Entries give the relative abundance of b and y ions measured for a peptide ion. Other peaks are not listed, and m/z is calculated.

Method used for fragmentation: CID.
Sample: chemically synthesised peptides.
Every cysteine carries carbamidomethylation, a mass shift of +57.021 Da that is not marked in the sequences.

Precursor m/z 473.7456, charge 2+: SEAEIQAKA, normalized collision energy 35
217.0819 44 (b2)
218.1499 11 (y2)
265.6685 1 (y5++)
288.1190 10 (b3)
289.1870 10 (y3)
330.1898 1 (y6++)
365.7083 3 (y7++)
417.1616 35 (b4)
417.2456 35 (y4)
429.2218 39 (b8++)
530.2457 45 (b5)
530.3297 45 (y5)
658.3043 10 (b6)
659.3723 24 (y6)
729.3414 28 (b7)
730.4094 100 (y7)
857.4363 3 (b8)
859.4520 1 (y8)

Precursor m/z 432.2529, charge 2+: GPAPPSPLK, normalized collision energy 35
147.1128 2 (y1)
155.0815 21 (b2)
226.1186 28 (b3)
260.1969 1 (y2)
271.1708 1 (y5++)
319.6972 9 (y6++)
323.1714 3 (b4)
355.2158 15 (y7++)
357.2496 5 (y3)
403.7422 9 (y8++)
420.2242 2 (b5)
444.2816 1 (y4)
507.2562 3 (b6)
541.3344 11 (y5)
604.3090 1 (b7)
638.3872 100 (y6)
709.4243 34 (y7)
717.3930 8 (b8)
806.4771 1 (y8)

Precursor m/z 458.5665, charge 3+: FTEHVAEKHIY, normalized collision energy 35
182.0812 23 (y1)
249.1234 52 (b2)
258.1161 1 (b4++)
280.6632 2 (y4++)
295.1652 25 (y2)
307.6503 3 (b5++)
343.1689 4 (b6++)
345.1845 1 (y5++)
378.1660 2 (b3)
380.7030 7 (y6++)
407.6901 4 (b7++)
430.2372 12 (y7++)
432.2242 8 (y3)
471.7376 2 (b8++)
498.7667 26 (y8++)
515.2249 7 (b4)
540.2671 19 (b9++)
560.3191 5 (y4)
563.2880 96 (y9++)
596.8091 60 (b10++)
613.8118 100 (y10++)
614.2933 71 (b5)
685.3304 1 (b6)
689.3617 6 (y5)
760.3988 11 (y6)
814.3730 4 (b7)
859.4672 4 (y7)
942.4680 2 (b8)
996.5261 1 (y8)